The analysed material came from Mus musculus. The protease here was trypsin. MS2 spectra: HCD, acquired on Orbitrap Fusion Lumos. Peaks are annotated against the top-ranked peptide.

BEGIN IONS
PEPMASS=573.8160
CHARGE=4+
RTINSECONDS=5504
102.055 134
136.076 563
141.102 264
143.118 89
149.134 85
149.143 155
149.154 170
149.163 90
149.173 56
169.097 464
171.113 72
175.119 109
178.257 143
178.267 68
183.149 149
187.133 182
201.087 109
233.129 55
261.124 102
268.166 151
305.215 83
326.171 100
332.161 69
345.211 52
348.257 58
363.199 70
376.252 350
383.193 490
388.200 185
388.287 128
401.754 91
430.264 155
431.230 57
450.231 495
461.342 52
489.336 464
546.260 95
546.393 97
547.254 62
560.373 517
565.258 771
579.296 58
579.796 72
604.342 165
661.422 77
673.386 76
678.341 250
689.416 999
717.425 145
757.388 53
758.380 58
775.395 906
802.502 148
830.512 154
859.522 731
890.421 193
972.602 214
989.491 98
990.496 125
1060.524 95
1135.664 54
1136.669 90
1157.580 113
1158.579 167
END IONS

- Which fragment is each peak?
  175.12: y1
363.20: y3
450.23: y4
565.26: y5
678.34: y6
775.40: y7
388.20: y7 2+
890.42: y8
989.49: y9
1060.52: y10
1157.58: y11
579.30: y11 2+
376.25: b1
489.34: b2
560.37: b3
689.42: b4
802.50: b5
859.52: b6
972.60: b7
1135.66: b8
757.39: y7-H2O
348.26: a1
461.34: a2
661.42: a4
141.10: int PA-CO
143.12: int LG-CO
169.10: int PA
171.11: int LG
201.09: int AE
233.13: int YP-CO
261.12: int YP
268.17: int PAV
326.17: int DPL
332.16: int YPA
383.19: int PAVD
431.23: int GIYP
102.06: imm E
136.08: imm Y
305.22: tag ion
579.80: y11 2+ M+1

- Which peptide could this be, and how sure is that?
  [+304.2071]-AIAELGIYPAVDPLDSTSR (99%)

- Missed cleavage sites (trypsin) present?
  Missed sites: 0.

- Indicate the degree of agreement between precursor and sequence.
  Since the calculated m/z is 573.8156, the error works out to +0.7 ppm.

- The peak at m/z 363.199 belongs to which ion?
  At m/z 363.199: y3, corresponding to the last 3 residues (TSR), charge 1+.

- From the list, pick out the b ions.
  b1, b2, b3, b4, b5, b6, b7 and b8.